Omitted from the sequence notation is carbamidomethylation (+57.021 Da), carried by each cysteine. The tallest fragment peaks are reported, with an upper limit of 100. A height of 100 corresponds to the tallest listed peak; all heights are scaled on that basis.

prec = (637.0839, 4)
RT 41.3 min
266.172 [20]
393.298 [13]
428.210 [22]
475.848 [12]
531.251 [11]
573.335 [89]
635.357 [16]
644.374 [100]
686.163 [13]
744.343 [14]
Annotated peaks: 644.374 is y6 | 573.335 is y5 | 428.210 is b4 | 744.343 is b13^2
Proposed peptide: LANEPFSDQDEKLLSTIAGEVLR (prob. 0.60)
Neutral mass: 2544.306 Da

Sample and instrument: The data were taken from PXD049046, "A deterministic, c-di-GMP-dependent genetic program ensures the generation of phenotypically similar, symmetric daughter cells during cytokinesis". Source species: Myxococcus xanthus. Experimental condition: material: cells; treatment: biotin 100 µM and cephalexin 35 µg/ml; time: 4 h; medium: 1% CTT liquid medium; extract: streptavidin enrichment of biotinylated proteins, on-bead tryptic digest. Proteins were digested with trypsin. The fragmentation method was HCD, and the measurements were made on Orbitrap Exploris 480.